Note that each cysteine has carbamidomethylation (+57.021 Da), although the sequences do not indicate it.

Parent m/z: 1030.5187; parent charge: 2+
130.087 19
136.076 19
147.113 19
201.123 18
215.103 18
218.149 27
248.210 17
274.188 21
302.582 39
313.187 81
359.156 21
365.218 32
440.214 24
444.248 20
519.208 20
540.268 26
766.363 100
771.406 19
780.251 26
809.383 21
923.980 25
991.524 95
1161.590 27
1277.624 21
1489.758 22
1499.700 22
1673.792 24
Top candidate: VDISGVNVDKFDDKYFAK [90%]
Modified residues: none; Elemental formula: C94H142N22O30; Calculated mass: 2059.0262 Da; Precursor mass error: -1.6 ppm; Share of listed intensity explained: 39%; Source protein: 60S ribosomal protein L6 (KK1_004957, A0A151TZ72); Order not fixed by the main ion series: V1-D2, I3-V6, N7-D9, K10-D12, D13-Y15
Annotated peaks:
* 313.19 = VNV internal
* 365.22 = y3
* 218.15 = y2
* 1161.59 = y9
* 1489.76 = y12
* 359.16 = DDK internal
* 771.41 = y6
* 130.09 = y1-NH3
* 136.08 = immonium Y
* 147.11 = y1
* 215.10 = b2
* 201.12 = y2-NH3

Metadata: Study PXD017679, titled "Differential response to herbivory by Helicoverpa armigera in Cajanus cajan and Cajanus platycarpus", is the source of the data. Sampled organism(s): Cajanus cajan. Conditions of this sample: material: leaf. Protein digestion was performed with trypsin. MS instrument: Q Exactive HF.